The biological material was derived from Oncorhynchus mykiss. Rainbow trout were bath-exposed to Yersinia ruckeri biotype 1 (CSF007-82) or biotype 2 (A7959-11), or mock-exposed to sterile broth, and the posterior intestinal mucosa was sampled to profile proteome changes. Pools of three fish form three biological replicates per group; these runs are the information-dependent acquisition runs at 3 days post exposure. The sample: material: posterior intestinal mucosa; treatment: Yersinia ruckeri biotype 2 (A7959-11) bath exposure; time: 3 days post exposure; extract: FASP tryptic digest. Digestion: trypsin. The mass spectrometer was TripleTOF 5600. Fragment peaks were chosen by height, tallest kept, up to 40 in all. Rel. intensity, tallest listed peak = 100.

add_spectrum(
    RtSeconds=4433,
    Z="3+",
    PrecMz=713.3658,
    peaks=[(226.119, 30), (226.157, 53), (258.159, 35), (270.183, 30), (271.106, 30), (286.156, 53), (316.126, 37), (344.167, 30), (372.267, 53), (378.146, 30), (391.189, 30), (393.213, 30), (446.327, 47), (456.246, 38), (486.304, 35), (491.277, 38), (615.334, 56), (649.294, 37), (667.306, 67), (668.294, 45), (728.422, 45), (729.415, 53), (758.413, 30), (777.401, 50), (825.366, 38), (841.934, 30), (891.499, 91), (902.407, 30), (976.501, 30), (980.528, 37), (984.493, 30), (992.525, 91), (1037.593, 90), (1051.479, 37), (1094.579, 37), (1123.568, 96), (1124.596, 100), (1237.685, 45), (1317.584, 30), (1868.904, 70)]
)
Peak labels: y9 at 1123.568, y8 at 992.525, y7 at 891.499, y15 at 1868.904, y5 at 615.334, y3 at 372.267, y13 2+ at 777.401, y6 at 728.422, y4 at 486.304, b3 at 270.183, y14 2+ at 841.934, y16 2+ at 984.493
Likeliest peptide: GIVWETDTLMTYLENPKK
How sure: confident
Elemental formula: C97H152N22O30S
Bonds covered: 11 of 17
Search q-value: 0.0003
Protein: Cytochrome c (CYC, C1BFB8)
Protein's organism: Oncorhynchus mykiss
Order taken from the database: G1-I2, T6-L9, P16-K18